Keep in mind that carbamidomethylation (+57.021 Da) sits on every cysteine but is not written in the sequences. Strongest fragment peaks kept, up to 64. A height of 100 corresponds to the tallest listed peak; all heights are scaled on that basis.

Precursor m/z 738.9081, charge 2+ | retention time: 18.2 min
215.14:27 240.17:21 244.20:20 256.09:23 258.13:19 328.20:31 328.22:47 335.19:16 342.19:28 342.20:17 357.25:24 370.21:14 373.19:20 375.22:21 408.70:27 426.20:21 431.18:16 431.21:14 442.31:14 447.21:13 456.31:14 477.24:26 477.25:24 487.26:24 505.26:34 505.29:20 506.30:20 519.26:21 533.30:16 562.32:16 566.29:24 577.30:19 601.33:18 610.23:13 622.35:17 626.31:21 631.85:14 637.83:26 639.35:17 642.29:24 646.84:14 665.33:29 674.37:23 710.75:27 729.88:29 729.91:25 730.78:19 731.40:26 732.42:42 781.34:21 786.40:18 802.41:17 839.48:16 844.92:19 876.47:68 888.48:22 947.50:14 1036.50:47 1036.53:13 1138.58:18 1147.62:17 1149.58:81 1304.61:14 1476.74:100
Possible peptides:
* TLIICGSGLGGISTK, very high
Mods: only the fixed ones | Molecular formula: C63H113N17O21S | Precursor mass error: -0.1 ppm | Bonds covered: 9 of 14 | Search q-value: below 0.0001 | Source protein: Purine nucleoside phosphorylase (PNP1, Q05788) | Taxon: Saccharomyces cerevisiae | Observed mass: 1475.802 Da | Stretches of unproven order: T1-L2, G6-S7, G11-I12, S13-K15
Fragment matches: 1149.58: y12, 876.47: y10, 1036.50: y11, 328.22: b3, 732.42: y8, 215.14: b2, 729.91: precursor-H2O++, 566.29: y12-H2O++, 505.29: y5, 601.33: b5, 802.41: b8, 335.19: y3, 562.32: y6, 631.85: y13++

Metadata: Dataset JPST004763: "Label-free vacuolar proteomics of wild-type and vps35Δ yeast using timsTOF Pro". Biological source: Saccharomyces cerevisiae. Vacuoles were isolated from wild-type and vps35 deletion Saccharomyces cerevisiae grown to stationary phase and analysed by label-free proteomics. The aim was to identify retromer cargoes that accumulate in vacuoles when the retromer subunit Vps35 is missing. Sample conditions: strain: BY4741; material: isolated vacuoles; genotype: vps35 deletion; time: stationary phase. Protein cleavage by trypsin. Data acquired on timsTOF Pro.